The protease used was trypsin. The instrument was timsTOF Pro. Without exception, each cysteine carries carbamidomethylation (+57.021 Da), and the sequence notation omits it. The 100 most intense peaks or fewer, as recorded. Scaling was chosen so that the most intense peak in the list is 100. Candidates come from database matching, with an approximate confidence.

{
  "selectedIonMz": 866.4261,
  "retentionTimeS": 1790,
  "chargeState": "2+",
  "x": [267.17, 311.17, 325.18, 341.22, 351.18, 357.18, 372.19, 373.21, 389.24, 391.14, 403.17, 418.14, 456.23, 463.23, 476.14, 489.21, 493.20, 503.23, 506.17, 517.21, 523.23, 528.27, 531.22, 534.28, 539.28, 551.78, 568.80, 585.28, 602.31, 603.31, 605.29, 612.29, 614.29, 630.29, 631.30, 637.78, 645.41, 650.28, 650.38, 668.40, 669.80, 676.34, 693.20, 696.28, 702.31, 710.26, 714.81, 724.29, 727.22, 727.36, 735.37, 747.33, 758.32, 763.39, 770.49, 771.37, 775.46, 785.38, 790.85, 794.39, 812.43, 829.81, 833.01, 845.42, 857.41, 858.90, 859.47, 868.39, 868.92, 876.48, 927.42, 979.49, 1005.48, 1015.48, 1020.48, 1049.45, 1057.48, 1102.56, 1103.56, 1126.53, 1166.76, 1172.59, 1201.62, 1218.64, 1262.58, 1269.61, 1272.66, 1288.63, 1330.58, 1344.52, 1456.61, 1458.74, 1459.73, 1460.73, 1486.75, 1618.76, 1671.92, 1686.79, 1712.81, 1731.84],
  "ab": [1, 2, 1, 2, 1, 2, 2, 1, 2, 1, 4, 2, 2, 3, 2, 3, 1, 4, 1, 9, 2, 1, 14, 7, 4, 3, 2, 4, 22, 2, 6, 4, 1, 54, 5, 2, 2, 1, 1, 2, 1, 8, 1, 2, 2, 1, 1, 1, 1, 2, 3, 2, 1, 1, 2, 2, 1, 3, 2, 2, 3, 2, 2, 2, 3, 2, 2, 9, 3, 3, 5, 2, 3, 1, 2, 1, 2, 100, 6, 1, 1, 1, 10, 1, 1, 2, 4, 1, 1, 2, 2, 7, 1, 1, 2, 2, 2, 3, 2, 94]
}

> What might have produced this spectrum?
LCEGAVPETVAAAMGQK [near certain]

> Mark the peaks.
403.17,b3
418.14,internal-CEGA
463.23,y4
503.23,a5
531.22,b5
534.28,y5
551.78,y11^2
612.29,b6-H2O
630.29,b6
631.30,b6 iso1
676.34,y7
857.41,precursor-H2O^2
1102.56,y11
1103.56,y11 iso1
1201.62,y12
1269.61,b13
1272.66,y13
1458.74,y15
1618.76,y16
1731.84,precursor

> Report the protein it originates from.
Cellulose synthase 3 (CesA3, W2K5C6), residues 859 to 875 (not unique: other genes encoding it, 2).

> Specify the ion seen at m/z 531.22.
m/z 531.22 is due to b5, that is, the first 5 residues (LCEGA), charge 1+.